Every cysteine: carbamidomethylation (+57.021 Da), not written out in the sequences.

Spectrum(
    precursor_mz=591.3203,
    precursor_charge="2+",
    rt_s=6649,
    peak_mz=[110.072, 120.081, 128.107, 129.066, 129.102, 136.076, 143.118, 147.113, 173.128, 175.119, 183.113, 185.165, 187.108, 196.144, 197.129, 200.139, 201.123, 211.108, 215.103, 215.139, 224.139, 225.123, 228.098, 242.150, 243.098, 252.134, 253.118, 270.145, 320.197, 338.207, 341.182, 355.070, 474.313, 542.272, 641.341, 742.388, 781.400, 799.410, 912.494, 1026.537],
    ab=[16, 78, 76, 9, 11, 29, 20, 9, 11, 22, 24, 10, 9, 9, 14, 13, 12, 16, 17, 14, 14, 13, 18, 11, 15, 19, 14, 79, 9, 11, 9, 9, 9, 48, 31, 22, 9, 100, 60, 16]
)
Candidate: [Acetyl]-LNLGTVGFYR
P(correct): 0.99
Alternatives: none close
PTMs: acetylation on the N-terminus
Explained intensity: 71%
Precursor neutral mass: 1180.626 Da
Fragment assignments: 175.119 = y1, 542.272 = y4, 641.341 = y5, 742.388 = y6, 799.410 = y7, 912.494 = y8, 1026.537 = y9, 270.145 = b2, 781.400 = y7-H2O, 252.134 = b2-H2O, 253.118 = b2-NH3, 128.107 = a1, 242.150 = a2, 173.128 = internal-TV-CO, 183.113 = internal-TV-H2O, 201.123 = internal-TV, 120.081 = imm F, 136.076 = imm Y

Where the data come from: The sample originates from Homo sapiens. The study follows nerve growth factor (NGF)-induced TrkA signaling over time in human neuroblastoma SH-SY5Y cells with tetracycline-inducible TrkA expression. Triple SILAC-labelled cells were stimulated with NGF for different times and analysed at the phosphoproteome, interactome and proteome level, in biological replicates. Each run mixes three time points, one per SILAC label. The sample: strain: SH-SY5Y; material: cells; genotype: tetracycline-inducible TrkA expression, induced; treatment: NGF, unstimulated control (SILAC mix); method: Q Exactive, triple SILAC labelling; extract: whole proteome, fractionated; silac time points: 0, 24, 48 h; fraction: F3. Digestion protease: trypsin. Peptides were fragmented with HCD.